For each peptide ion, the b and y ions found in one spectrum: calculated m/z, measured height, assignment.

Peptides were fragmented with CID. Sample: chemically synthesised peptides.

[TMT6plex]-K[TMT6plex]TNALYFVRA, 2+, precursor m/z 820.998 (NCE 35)
328.182|0.012 = y5++
345.224|0.012 = y3+
492.293|0.024 = y4+
493.824|0.226 = b5++
575.355|0.476 = b6++
587.428|0.179 = b1+
648.889|0.488 = b7++
655.356|0.083 = y5+
688.476|0.036 = b2+
698.424|0.179 = b8++
768.440|0.131 = y6+
776.474|1.000 = b9++
802.519|0.107 = b3+
839.477|0.036 = y7+
873.556|0.071 = b4+
953.520|0.048 = y8+
986.640|0.131 = b5+
1054.568|0.202 = y9+
1149.703|0.119 = b6+
1296.772|0.083 = b7+
1395.840|0.071 = b8+

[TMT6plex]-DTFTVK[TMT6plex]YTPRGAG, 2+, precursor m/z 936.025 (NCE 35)
345.197|0.080 = b1+
446.245|0.040 = b2+
457.252|0.090 = y5+
539.814|0.010 = y8++
558.299|0.050 = y6+
575.847|0.030 = b6++
589.348|0.040 = y9++
593.313|0.040 = b3+
639.872|0.020 = y10++
657.379|0.050 = b7++
694.361|0.090 = b4+
707.903|0.090 = b8++
713.406|0.050 = y11++
721.363|0.090 = y7+
756.429|0.020 = b9++
763.930|1.000 = y12++
793.429|0.040 = b5+
834.480|0.160 = b10++
862.990|0.040 = b11++
898.509|0.080 = b12++
1078.621|0.130 = y8+
1150.687|0.080 = b6+
1177.689|0.070 = y9+
1278.737|0.080 = y10+
1313.751|0.060 = b7+
1414.798|0.060 = b8+
1425.805|0.040 = y11+
1526.853|0.090 = y12+

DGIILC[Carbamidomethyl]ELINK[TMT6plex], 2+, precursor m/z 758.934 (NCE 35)
376.276|0.545 = y1+
399.224|0.045 = b4+
490.319|0.227 = y2+
512.308|0.091 = b5+
559.826|0.091 = y7++
603.403|0.545 = y3+
616.368|0.136 = y8++
672.339|0.636 = b6+
701.420|0.182 = y10++
716.487|1.000 = y4+
801.381|0.045 = b7+
845.529|0.545 = y5+
914.465|0.500 = b8+
1005.560|0.364 = y6+
1027.549|0.091 = b9+
1118.644|0.591 = y7+
1141.592|0.227 = b10+
1231.728|0.182 = y8+
1344.812|0.227 = y9+

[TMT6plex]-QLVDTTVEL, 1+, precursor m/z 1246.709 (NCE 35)
358.229|0.050 = b1+
471.313|0.140 = b2+
570.381|0.230 = b3+
685.408|0.760 = b4+
786.456|0.250 = b5+
887.504|0.450 = b6+
986.572|0.630 = b7+
1115.615|1.000 = b8+

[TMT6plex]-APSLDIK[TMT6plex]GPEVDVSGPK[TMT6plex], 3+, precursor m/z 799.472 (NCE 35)
301.207|0.178 = b1+
376.276|0.343 = y1+
416.242|0.027 = y6++
465.777|0.041 = y7++
473.328|0.192 = y2+
485.292|0.055 = b3+
530.350|0.178 = y3+
578.824|0.096 = y9++
592.376|0.233 = b7++
598.376|0.068 = b4+
607.335|0.027 = y10++
617.382|0.356 = y4+
620.887|0.164 = b8++
669.413|0.110 = b9++
713.403|0.603 = b5+
716.450|0.562 = y5+
733.935|0.315 = b10++
783.469|0.329 = b11++
826.487|0.096 = b6+
831.477|0.123 = y6+
840.982|0.658 = b12++
842.506|0.849 = y12++
890.516|0.233 = b13++
900.019|0.068 = y13++
930.546|0.164 = y7+
934.032|0.164 = b14++
956.561|0.041 = y14++
962.543|0.205 = b15++
1000.077|0.055 = y15++
1011.070|0.219 = b16++
1048.604|1.000 = y16++
1059.588|0.014 = y8+
1156.641|0.110 = y9+
1183.745|0.027 = b7+
1213.663|0.110 = y10+
1240.767|0.082 = b8+

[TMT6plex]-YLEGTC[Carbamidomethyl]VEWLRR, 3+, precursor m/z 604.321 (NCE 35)
175.119|0.110 = y1+
222.656|0.010 = y3++
315.695|0.320 = y4++
331.220|0.040 = y2+
380.217|0.030 = y5++
393.234|0.140 = b1+
429.751|0.040 = y6++
444.304|0.060 = y3+
506.318|0.200 = b2+
509.766|0.050 = y7++
560.290|0.120 = y8++
588.801|0.460 = y9++
630.383|0.090 = y4+
635.360|0.420 = b3+
653.322|0.080 = y10++
692.382|0.180 = b4+
709.864|0.190 = y11++
759.426|0.100 = y5+
793.429|0.200 = b5+
818.921|1.000 = b11++
858.494|0.050 = y6+
953.460|0.130 = b6+
1018.525|0.010 = y7+
1052.528|0.250 = b7+
1181.571|0.150 = b8+
1367.650|0.020 = b9+
1480.734|0.030 = b10+

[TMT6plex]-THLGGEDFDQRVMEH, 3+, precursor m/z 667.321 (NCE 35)
234.642|0.040 = b2++
285.119|0.020 = y2+
319.695|0.020 = b4++
331.218|0.020 = b1+
348.206|0.030 = b5++
400.198|0.240 = y6++
412.727|0.050 = b6++
416.160|0.030 = y3+
457.711|0.020 = y7++
468.277|0.090 = b2+
470.240|0.190 = b7++
515.228|0.070 = y4+
531.245|0.150 = y8++
543.775|0.070 = b8++
581.361|0.060 = b3+
588.759|0.090 = y9++
601.288|0.260 = b9++
638.382|0.070 = b4+
653.280|0.130 = y10++
681.791|0.020 = y11++
695.404|0.040 = b5+
710.302|0.050 = y12++
743.368|0.200 = b11++
766.844|0.030 = y13++
792.902|0.170 = b12++
799.388|0.080 = y6+
824.446|0.100 = b6+
835.373|0.030 = y14++
858.422|0.470 = b13++
914.415|0.160 = y7+
922.944|1.000 = b14++
939.473|0.200 = b7+
1061.483|0.030 = y8+
1086.542|0.020 = b8+
1176.510|0.050 = y9+
1201.569|0.180 = b9+

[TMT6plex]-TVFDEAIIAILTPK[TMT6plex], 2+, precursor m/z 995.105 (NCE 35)
331.218|0.070 = b1+
376.276|0.180 = y1+
430.286|0.050 = b2+
473.328|1.000 = y2+
549.378|0.030 = y8++
574.376|0.400 = y3+
577.355|0.040 = b3+
687.460|0.320 = y4+
692.382|0.520 = b4+
706.932|0.010 = y11++
800.544|0.200 = y5+
821.424|0.190 = b5+
830.000|0.010 = y13++
871.581|0.340 = y6+
892.461|0.420 = b6+
984.665|0.200 = y7+
1005.545|0.390 = b7+
1097.750|0.090 = y8+
1118.630|0.650 = b8+
1168.787|0.100 = y9+
1189.667|0.470 = b9+
1297.829|0.250 = y10+
1302.751|0.630 = b10+
1412.856|0.040 = y11+
1415.835|0.370 = b11+
1516.882|0.410 = b12+
1559.925|0.050 = y12+
1658.993|0.020 = y13+

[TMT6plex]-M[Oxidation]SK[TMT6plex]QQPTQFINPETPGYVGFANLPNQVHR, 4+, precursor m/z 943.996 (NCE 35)
312.178|0.034 = y2+
375.704|0.046 = y6++
411.246|0.023 = y3+
432.246|0.023 = y7++
475.281|0.011 = b4++
489.267|0.023 = y8++
524.786|0.034 = y9++
539.305|0.103 = y4+
556.958|0.011 = y15+++
590.641|0.011 = y16+++
598.320|0.034 = y10++
626.831|0.092 = y11++
638.360|0.034 = b7++
653.348|0.034 = y5+
676.365|0.034 = y12++
702.389|0.092 = b8++
704.020|0.023 = y19+++
741.715|0.023 = y20+++
750.401|0.701 = y6+
757.897|0.011 = y13++
775.924|0.195 = b9++
786.408|0.034 = y14++
790.738|0.023 = y21+++
821.496|0.023 = b3+
832.466|0.230 = b10++
833.424|0.333 = y22+++
834.934|0.115 = y15++
863.485|0.092 = y7+
867.107|0.023 = y23+++
885.458|0.126 = y16++
889.487|0.287 = b11++
899.458|0.034 = y24+++
949.554|0.011 = b4+
949.979|0.023 = y17++
977.528|0.207 = y8+
984.830|0.011 = y26+++
1002.535|0.103 = b13++
1048.565|0.126 = y9+
1053.059|1.000 = b14++
1055.527|0.069 = y19++
1077.613|0.046 = b5+
1101.585|0.011 = b15++
1103.916|0.011 = y27+++
1112.069|0.011 = y20++
1130.096|0.092 = b16++
1132.927|0.011 = y28+++
1174.665|0.011 = b6+
1185.603|0.046 = y21++
1195.633|0.092 = y10+
1200.289|0.023 = b28+++
1211.627|0.161 = b17++
1249.632|0.023 = y22++
1252.655|0.264 = y11+
1261.162|0.207 = b18++
1275.713|0.011 = b7+
1289.672|0.103 = b19++
1348.683|0.046 = y24++
1351.723|0.069 = y12+
1363.207|0.023 = b20++
1398.725|0.069 = b21++
1403.772|0.011 = b8+
1455.747|0.023 = b22++
1512.289|0.080 = b23++
1514.786|0.034 = y13+
1663.924|0.023 = b10+
1668.860|0.069 = y15+
1777.967|0.011 = b11+

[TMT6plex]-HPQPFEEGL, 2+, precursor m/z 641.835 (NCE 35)
318.166|0.020 = y3+
345.200|0.020 = b4++
367.229|0.350 = b1+
418.734|0.070 = b5++
447.209|0.020 = y4+
464.282|0.010 = b2+
483.256|0.320 = b6++
547.777|0.750 = b7++
576.288|0.390 = b8++
592.340|1.000 = b3+
594.277|0.030 = y5+
689.393|0.020 = b4+
691.330|0.580 = y6+
836.462|0.160 = b5+
916.441|0.270 = y8+
965.504|0.160 = b6+
1094.547|0.010 = b7+

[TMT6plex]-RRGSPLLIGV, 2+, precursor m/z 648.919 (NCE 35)
288.192|0.010 = y3+
386.271|0.030 = b1+
392.243|0.020 = b5++
401.276|0.020 = y4+
448.785|0.110 = b6++
505.327|0.420 = b7++
514.360|0.020 = y5+
542.372|0.070 = b2+
561.869|0.220 = b8++
590.380|0.160 = b9++
599.394|1.000 = b3+
611.413|0.050 = y6+
686.426|0.020 = b4+
896.563|0.010 = b6+
911.567|0.050 = y9+
1009.647|0.020 = b7+
1122.731|0.020 = b8+

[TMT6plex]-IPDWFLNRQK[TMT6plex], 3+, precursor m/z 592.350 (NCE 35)
343.254|0.110 = b1+
376.276|0.040 = y1+
504.334|0.040 = y2+
555.334|0.320 = b3+
610.859|1.000 = y7++
636.359|0.030 = b8++
700.388|0.020 = b9++
716.899|0.540 = y9++
741.413|0.030 = b4+
774.478|0.020 = y4+
888.482|0.030 = b5+
1001.566|0.010 = b6+

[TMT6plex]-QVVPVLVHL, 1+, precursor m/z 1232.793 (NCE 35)
358.229|0.040 = b1+
457.297|0.180 = b2+
556.366|0.630 = b3+
653.418|0.020 = b4+
677.434|0.220 = y6+
752.487|0.270 = b5+
776.503|0.050 = y7+
865.571|0.510 = b6+
875.571|0.060 = y8+
964.639|1.000 = b7+
1101.698|0.540 = b8+

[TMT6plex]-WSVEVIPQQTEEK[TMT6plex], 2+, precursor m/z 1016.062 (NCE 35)
376.276|0.040 = y1+
416.250|0.040 = b1+
503.282|0.060 = b2+
505.318|0.050 = y2+
602.350|0.070 = b3+
634.361|0.020 = y3+
731.393|0.290 = b4+
735.409|0.050 = y4+
830.461|0.500 = b5+
863.467|0.030 = y5+
943.545|0.640 = b6+
991.526|0.020 = y6+
1088.578|1.000 = y7+
1168.656|0.010 = b8+
1201.663|0.190 = y8+
1296.715|0.010 = b9+
1300.731|0.090 = y9+
1429.774|0.060 = y10+
1526.805|0.010 = b11+
1528.842|0.030 = y11+
1615.874|0.040 = y12+
1655.848|0.020 = b12+